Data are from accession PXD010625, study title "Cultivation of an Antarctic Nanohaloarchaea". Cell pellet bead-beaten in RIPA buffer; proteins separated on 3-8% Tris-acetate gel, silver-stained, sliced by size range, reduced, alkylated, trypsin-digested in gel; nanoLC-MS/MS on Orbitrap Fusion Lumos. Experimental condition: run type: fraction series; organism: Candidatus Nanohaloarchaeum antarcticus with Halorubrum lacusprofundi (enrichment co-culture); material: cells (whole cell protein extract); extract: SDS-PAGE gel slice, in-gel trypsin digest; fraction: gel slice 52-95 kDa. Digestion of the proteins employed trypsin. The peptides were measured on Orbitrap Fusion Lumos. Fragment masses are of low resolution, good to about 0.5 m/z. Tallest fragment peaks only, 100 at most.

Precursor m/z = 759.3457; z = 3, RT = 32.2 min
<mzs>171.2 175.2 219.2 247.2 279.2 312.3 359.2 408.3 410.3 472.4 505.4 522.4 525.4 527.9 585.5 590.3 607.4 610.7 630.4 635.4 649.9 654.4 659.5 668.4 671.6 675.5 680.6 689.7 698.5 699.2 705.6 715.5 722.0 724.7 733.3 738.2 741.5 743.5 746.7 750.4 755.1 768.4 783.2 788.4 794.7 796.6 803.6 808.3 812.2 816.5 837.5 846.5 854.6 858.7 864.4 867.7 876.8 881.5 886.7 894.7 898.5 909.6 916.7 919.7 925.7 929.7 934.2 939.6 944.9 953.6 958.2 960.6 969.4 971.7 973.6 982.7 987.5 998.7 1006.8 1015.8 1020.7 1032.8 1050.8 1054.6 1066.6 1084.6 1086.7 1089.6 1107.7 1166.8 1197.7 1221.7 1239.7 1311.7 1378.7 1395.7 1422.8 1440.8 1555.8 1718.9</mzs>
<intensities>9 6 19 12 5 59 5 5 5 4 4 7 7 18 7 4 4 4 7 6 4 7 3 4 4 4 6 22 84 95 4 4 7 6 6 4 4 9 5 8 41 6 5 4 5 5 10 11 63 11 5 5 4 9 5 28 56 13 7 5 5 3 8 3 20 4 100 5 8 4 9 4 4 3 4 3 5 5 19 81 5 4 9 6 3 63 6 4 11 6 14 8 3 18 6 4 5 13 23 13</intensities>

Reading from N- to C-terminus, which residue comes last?
Arginine (R).

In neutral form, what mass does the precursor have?
Using (m/z − 1.00728) × 3, the mass is 2275.015 Da.

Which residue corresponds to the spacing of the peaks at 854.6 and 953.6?
That is a gap of 99.0, so it matches valine (V) (residue mass 99.1).

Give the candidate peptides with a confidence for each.
DMYDENLPEDTVSAIRDHR
Assignment confidence: 99%

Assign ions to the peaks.
934.2 = y16^2 | 698.5 = y12^2 | 1015.8 = y17^2 | 812.2 = y14^2 | 312.3 = y2 | 876.8 = y15^2 | 755.1 = y13^2 | 867.7 = y15-18^2 | 689.7 = y12-18^2 | 925.7 = b16^2 | 219.2 = a2 | 1006.8 = y17-18^2 | 527.9 = y9^2 | 881.5 = b7 | 247.2 = b2 | 1107.7 = b9 | 916.7 = b16-18^2 | 585.5 = y10^2 | 525.4 = b4 | 654.4 = b5 | 175.2 = y1 | 1054.6 = y9 | 768.4 = b6 | 864.4 = b7-17 | 837.5 = y7-17 | 1422.8 = b12 | 649.9 = y11^2 | 854.6 = y7 | 953.6 = y8 | 1395.7 = y12 | 960.6 = b8-18

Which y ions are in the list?
y1, y2, y7, y8, y9, y10, y11, y12, y13, y14, y15, y16 and y17.

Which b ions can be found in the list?
b2, b4, b5, b6, b7, b9, b12 and b16.

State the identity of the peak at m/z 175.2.
For m/z 175.2, the assignment is y1: the last residue (R), charge 1+.